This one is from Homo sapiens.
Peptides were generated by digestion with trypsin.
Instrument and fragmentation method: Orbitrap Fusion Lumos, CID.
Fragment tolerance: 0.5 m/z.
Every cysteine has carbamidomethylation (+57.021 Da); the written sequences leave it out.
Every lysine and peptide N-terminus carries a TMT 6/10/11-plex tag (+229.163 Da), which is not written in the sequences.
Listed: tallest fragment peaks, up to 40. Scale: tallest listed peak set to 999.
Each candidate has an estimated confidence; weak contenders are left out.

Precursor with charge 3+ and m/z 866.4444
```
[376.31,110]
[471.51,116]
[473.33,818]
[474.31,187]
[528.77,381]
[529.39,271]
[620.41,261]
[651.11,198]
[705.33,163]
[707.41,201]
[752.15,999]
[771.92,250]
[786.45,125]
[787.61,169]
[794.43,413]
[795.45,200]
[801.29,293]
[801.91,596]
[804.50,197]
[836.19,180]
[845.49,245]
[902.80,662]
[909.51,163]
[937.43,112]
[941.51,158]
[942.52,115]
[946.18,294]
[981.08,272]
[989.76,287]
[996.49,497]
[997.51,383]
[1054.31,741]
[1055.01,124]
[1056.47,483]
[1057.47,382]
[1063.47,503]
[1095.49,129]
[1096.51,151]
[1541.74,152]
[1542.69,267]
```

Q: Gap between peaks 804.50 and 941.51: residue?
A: The step is 137.01; histidine (H) has residue mass 137.06 and matches it.

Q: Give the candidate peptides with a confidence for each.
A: SSTISVHDPFSDVSDSSFPK
Reliability: 0.99

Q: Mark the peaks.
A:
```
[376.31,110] [y1+]
[471.51,116] [b7++]
[473.33,818] [y2+]
[474.31,187] [y2+ M+1]
[528.77,381] [b8++]
[529.39,271] [none]
[620.41,261] [y3+]
[651.11,198] [b10++]
[705.33,163] [b5+]
[707.41,201] [y4+]
[752.15,999] [b12++]
[771.92,250] [none]
[786.45,125] [b6-H2O+]
[787.61,169] [none]
[794.43,413] [y5+]
[795.45,200] [y5+ M+1]
[801.29,293] [b13++]
[801.91,596] [none]
[804.50,197] [b6+]
[836.19,180] [b14-H2O++]
[845.49,245] [none]
[902.80,662] [b15++]
[909.51,163] [y6+]
[937.43,112] [none]
[941.51,158] [b7+]
[942.52,115] [b7+ M+1]
[946.18,294] [b16++]
[981.08,272] [none]
[989.76,287] [b17++]
[996.49,497] [y7+]
[997.51,383] [y7+ M+1]
[1054.31,741] [none]
[1055.01,124] [none]
[1056.47,483] [b8+]
[1057.47,382] [b8+ M+1]
[1063.47,503] [b18++]
[1095.49,129] [y8+]
[1096.51,151] [none]
[1541.74,152] [y12+]
[1542.69,267] [none]
```

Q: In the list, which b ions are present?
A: b5, b6, b7, b8, b10, b12, b13, b15, b16, b17 and b18.